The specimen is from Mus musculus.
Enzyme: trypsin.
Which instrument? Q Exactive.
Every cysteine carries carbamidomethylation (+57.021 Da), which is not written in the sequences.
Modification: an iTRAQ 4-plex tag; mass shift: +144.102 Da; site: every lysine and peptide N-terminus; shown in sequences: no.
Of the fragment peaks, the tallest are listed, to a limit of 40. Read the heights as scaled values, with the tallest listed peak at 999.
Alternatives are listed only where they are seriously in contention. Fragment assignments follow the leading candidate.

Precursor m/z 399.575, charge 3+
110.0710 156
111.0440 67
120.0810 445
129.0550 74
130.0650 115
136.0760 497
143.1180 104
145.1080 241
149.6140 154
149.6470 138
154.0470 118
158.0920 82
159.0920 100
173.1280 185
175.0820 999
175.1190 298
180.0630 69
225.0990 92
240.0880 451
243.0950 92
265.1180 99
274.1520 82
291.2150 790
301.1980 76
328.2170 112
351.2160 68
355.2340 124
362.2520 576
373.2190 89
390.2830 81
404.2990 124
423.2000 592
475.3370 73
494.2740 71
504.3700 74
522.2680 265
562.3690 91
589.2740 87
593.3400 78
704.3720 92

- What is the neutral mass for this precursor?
  1195.703 Da, from (m/z − 1.00728) × 3.

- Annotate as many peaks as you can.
  - 136.0760: Imm-Y
- 145.1080: whole tag
- 291.2150: y1
- 362.2520: y2
- 423.2000: b2
- 475.3370: y3
- 494.2740: a3
- 522.2680: b3
- 562.3690: y4
- 704.3720: b5-H2O

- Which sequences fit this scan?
  #1 YN[+0.9840]VLSLAK - 0.98

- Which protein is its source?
  Acrosin-binding protein (Acrbp, Q3V140), residues 512 to 519.

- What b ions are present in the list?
  b2 and b3.